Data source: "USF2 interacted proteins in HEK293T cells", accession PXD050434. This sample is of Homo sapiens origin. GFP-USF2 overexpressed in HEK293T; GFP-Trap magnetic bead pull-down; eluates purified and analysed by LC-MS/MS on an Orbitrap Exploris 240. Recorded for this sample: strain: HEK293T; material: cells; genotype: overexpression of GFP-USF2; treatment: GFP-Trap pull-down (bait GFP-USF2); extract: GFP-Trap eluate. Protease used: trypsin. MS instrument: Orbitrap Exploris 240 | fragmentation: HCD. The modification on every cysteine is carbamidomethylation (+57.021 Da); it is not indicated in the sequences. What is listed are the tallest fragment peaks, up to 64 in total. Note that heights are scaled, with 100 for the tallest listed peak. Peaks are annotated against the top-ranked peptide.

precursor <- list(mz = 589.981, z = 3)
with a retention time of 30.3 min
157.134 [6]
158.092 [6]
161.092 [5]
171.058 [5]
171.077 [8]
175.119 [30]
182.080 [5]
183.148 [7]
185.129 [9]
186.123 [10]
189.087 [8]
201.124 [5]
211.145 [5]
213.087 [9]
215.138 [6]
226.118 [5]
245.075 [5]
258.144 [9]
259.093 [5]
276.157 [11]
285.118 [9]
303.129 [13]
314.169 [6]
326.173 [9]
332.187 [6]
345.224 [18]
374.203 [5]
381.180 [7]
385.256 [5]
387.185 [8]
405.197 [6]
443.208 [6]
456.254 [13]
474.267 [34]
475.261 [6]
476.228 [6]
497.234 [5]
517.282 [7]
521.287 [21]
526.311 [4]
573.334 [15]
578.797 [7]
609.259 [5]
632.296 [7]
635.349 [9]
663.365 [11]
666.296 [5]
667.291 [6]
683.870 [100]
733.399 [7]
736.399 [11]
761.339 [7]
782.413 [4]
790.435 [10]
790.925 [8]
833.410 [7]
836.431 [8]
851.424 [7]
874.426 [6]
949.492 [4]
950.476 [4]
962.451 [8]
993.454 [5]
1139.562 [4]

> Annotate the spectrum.
158.092 -> y1-NH3 | 161.092 -> a2 | 171.077 -> b2-H2O | 175.119 -> y1 | 189.087 -> b2 | 285.118 -> b3-H2O | 303.129 -> b3 | 326.173 -> int PID | 385.256 -> y3 | 521.287 -> y8 2+ | 578.797 -> y9 2+ | 635.349 -> y10 2+ | 683.870 -> y11 2+ | 733.399 -> y12 2+ | 782.413 -> y6-NH3 | 790.435 -> y13 2+ | 1139.562 -> y9-NH3

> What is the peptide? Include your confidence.
STNVPIDIEEERPIR
Confidence in the match: 0.99